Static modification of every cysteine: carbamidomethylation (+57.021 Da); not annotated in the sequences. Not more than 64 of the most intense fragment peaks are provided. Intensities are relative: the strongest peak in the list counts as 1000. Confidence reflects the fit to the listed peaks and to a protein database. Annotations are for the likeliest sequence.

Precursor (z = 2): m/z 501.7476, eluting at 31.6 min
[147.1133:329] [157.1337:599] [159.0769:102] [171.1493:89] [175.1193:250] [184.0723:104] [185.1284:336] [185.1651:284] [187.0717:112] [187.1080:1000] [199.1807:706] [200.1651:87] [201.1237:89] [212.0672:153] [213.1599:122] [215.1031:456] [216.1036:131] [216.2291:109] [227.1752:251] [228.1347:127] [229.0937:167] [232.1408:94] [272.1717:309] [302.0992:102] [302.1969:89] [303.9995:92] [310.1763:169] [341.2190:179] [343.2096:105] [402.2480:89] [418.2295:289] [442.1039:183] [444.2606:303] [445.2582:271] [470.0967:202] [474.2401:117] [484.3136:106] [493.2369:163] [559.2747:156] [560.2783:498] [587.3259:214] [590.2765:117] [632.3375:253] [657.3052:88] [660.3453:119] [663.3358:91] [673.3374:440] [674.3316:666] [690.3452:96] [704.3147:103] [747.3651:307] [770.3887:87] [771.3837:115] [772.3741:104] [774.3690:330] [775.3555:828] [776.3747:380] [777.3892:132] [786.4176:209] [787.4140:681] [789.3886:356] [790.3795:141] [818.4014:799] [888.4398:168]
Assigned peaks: 147.1133 [y1], 310.1763 [y2], 560.2783 [y4], 888.4398 [y7], 229.0937 [b2], 212.0672 [b2-NH3], 493.2369 [prec-NH3^2+]
Interpretation: NNTLSYYK [90%]
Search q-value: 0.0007
Source protein: Ceramide transfer protein (CERT1, Q9GKI7)
Protein positions: 49-56
Protein's organism: Bos taurus
Residues whose order the peaks leave open: T3-L4, S5-Y6

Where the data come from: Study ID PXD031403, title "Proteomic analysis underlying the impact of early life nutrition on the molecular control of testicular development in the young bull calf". Source species: Bos taurus. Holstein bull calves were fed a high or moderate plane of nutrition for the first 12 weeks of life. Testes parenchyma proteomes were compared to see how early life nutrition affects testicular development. Recorded for this sample: material: testes parenchyma. The proteins had been digested by trypsin. Which instrument and fragmentation? Q Exactive and HCD.